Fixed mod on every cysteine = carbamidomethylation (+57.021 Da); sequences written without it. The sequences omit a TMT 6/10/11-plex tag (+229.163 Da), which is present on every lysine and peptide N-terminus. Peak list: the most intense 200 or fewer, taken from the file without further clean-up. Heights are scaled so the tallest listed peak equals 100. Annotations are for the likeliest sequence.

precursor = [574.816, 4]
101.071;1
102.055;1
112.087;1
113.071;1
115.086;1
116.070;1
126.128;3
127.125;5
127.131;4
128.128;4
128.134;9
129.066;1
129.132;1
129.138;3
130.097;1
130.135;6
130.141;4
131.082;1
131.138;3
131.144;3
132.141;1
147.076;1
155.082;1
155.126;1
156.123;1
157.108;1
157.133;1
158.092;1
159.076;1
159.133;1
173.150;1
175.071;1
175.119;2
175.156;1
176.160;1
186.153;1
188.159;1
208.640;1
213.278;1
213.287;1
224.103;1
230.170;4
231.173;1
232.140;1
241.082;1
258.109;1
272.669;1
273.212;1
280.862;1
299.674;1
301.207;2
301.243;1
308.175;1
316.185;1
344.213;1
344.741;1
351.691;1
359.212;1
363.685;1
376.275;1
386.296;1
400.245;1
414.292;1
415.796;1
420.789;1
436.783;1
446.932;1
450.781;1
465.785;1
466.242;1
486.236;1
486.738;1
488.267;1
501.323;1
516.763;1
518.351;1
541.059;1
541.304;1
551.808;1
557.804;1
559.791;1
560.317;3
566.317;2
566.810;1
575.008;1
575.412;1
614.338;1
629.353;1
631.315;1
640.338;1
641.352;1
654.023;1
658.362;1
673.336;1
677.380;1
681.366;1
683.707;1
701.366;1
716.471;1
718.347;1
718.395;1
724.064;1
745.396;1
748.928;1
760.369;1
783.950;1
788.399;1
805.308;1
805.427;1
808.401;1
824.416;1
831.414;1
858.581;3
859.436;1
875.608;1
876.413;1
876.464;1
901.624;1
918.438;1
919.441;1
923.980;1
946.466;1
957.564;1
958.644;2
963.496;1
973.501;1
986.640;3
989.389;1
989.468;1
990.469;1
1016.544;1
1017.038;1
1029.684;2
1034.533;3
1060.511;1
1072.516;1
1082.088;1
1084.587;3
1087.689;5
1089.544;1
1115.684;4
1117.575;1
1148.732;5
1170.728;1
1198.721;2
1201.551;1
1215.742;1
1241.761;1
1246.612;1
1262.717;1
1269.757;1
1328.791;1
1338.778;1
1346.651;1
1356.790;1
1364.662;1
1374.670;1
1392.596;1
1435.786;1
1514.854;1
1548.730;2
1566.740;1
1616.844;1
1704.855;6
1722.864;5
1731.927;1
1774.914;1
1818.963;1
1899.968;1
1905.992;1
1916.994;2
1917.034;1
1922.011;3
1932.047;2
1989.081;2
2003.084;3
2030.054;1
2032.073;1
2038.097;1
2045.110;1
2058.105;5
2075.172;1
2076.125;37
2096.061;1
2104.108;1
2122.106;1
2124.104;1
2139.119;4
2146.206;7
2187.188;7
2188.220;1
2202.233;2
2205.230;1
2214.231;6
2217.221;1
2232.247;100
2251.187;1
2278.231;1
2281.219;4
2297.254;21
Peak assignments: 101.071 Imm-Q, 102.055 Imm-E, 112.087 Imm-R-NH3, 126.128 reporter, 127.125 reporter, 127.131 reporter, 128.128 reporter, 128.134 reporter, 129.132 reporter, 129.138 reporter, 130.135 reporter, 130.141 reporter, 131.138 reporter, 131.144 reporter, 132.141 reporter M+1, 157.108 y1-H2O, 158.092 y1-NH3, 175.119 y1, 208.640 y3++, 230.170 tag ion, 231.173 tag ion M+1, 232.140 y2, 272.669 y4++, 273.212 a1, 301.207 b1, 316.185 y5++, 386.296 a2, 414.292 b2, 420.789 b4-H2O++, 501.323 b3, 614.338 y5-NH3, 701.366 y6-NH3, 718.395 y6, 788.399 y7-NH3, 805.427 y7, 858.581 b4, 859.436 y8-NH3, 876.464 y8, 946.466 y9-NH3, 958.644 a5, 963.496 y9, 986.640 b5, 1034.533 y10, 1087.689 a6, 1115.684 b6, 1117.575 y11-CH4SO, 1198.721 b7-CH4SO, 1246.612 y12-CH4SO, 1262.717 b7, 1269.757 b8-CH4SO, 1356.790 b9-CH4SO, 1374.670 y13-CH4SO, 1514.854 b11-CH4SO, 1731.927 y14-CH4SO, 1818.963 y15-CH4SO, 1932.047 y16-CH4SO, 2104.108 b16-H2O
Rank 1: ALSKQEM[Oxidation]ASASSSQR[Dimethyl]GR, very low

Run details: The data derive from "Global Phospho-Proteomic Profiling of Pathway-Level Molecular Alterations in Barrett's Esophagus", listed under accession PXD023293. Organism: Homo sapiens. Sample details: material: esophageal biopsy; multiplexed: Barrett's esophagus, paired adjacent normal and non-Barrett's control biopsies. Cleaved with trypsin. Spectra from Q Exactive HF-X. Charge deconvolution was applied to those fragments whose charge was readable.